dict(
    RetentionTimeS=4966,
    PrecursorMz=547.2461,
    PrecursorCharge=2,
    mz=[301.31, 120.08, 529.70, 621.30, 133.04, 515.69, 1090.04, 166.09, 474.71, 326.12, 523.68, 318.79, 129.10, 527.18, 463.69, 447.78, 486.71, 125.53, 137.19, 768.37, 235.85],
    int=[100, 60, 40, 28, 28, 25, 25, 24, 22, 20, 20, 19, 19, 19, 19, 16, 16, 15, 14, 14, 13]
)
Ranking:
#1 SRYDVFC[+57.0215]F: 70%
Measured neutral mass: 1092.478 Da
Assigned peaks:
m/z 120.08: immonium F
m/z 621.30: b5
m/z 133.04: immonium C(cam)
m/z 166.09: y1
m/z 326.12: y2
m/z 768.37: b6

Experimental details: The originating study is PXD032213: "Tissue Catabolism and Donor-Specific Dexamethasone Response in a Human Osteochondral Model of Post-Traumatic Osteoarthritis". Species: Homo sapiens. Conditions of this sample: material: articular cartilage; clinical group: normal (Collins grade 0-1); treatment: no treatment; time: 21 days culture; medium: low-glucose phenol red-free DMEM. The enzyme used for digestion was trypsin. MS2 spectra: HCD, acquired on Q Exactive HF-X.